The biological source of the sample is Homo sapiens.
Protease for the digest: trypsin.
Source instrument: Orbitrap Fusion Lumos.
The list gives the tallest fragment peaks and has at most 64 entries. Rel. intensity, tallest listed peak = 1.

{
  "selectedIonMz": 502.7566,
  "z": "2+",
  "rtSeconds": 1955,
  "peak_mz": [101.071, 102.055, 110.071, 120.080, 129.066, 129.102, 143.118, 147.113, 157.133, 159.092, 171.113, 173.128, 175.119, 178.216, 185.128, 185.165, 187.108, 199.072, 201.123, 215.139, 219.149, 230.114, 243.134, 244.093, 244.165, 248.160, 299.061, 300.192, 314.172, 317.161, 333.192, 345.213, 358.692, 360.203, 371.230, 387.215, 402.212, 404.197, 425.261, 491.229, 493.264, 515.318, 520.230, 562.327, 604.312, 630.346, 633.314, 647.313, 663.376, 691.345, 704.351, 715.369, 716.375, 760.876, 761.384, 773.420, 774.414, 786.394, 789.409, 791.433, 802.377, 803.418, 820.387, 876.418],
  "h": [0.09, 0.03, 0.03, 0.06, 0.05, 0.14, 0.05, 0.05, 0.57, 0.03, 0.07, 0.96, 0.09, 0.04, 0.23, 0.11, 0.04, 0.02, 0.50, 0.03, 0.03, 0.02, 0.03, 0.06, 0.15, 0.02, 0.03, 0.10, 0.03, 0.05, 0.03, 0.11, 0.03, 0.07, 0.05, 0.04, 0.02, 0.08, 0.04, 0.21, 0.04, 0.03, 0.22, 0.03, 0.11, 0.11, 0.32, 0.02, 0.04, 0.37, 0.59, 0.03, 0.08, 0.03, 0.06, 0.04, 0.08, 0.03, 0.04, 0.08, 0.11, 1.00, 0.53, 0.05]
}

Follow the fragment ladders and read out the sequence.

For the precursor at m/z 502.7566 in charge state 2+, the neutral mass is 1003.499 Da.

y-ion series, C-terminus onward, starting at 19.018 (water plus a proton):
y1 147.113: +128.095 = K
y2 244.165: +97.052 = P
y3 404.197: +160.032 = C(+57.02)
y4 491.229: +87.032 = S
y5 604.312: +113.083 = L/I
y6 691.345: +87.033 = S
y7 820.387: +129.042 = E
Subtract the last y ion from the whole peptide (MH+): 184.12 = a gap that may be A + L/I (this step gives no order)

Beginning at a proton (1.007), read the b ions from the N-terminus:
b2 185.128: +184.121 = a gap that may be A + L/I (this step gives no order)
b3 314.172: +129.044 = E

These singly charged ions give only part of the sequence: [gap 184.121]ESLSC(cam)PK. L stands for leucine or isoleucine, which have the same mass.

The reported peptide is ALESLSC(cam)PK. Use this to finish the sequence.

184.121 Da is AL, whose residues add up to 184.121.
The peptide's calculated mass is 1003.501 Da.

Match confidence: 99%
Fragment assignments: E immonium (102.055) | y1-H2O (129.102) | y1 (147.113) | a2 (157.133) | b2 (185.128) | y2 (244.165) | b3 (314.172) | y3 (404.197) | y4 (491.229) | y5 (604.312) | y6 (691.345) | y7-H2O (802.377) | y7 (820.387)
Likely also present: TVVALC(cam)GQR, charge 2, m/z 502.27; its peaks: y1 (175.119) | b2 (201.123) | b3 (300.192) | b4 (371.230) | y4 (520.230) | y5 (633.314) | y6 (704.351) | y7 (803.418)